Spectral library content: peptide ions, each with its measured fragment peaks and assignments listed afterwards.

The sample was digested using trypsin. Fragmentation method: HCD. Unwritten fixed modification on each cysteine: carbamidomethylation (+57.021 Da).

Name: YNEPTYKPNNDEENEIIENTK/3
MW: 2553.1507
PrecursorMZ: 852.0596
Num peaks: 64
181.0980 11 internal-PT-H2O
199.1097 8 internal-PT
210.0258 10
216.0990 9 internal-NT
226.0825 15 internal-NE-H2O
233.0927 38
244.0948 28 internal-NE
250.1195 24 a2
251.1016 15
252.1097 12
261.0867 43 b2-NH3
261.1571 13
278.1143 100 b2
279.0964 9
292.1668 22 internal-YK
293.1149 8
316.1531 10
343.1623 8
344.1605 12
362.2043 17 y3
379.1601 7 a3
390.1314 22 b3-NH3
393.1408 22
407.1571 39 b3
462.2287 22
490.2666 17 internal-PTYK
491.2487 32 y4
570.2170 7 internal-PNNDE
604.3353 37 y5
609.2655 13
625.2952 15
626.3002 21
648.2694 12
666.2960 9
717.4115 20 y6
735.3069 13
739.3806 9
753.3090 8
808.3874 10
824.3892 18
829.8779 16 y14 2+
833.3987 18
834.3734 46
846.4639 9 y7
885.4141 7 y15-NH3 2+
893.9338 14 y15 2+
960.5095 15 y8
1015.4821 8
1016.4952 21
1017.4880 22 y17-NH3 2+
1025.9993 10 y17 2+
1059.4781 8
1066.0095 18 y18-NH3 2+
1074.5220 55 y18 2+
1075.4950 28
1089.5531 14 y9
1139.5284 9
1145.5377 16
1146.5272 17
1218.5891 10 y10
1309.6075 14
1333.6412 8 y11
1641.7354 14 y14-NH3
1658.7457 63 y14
Certainty: almost certain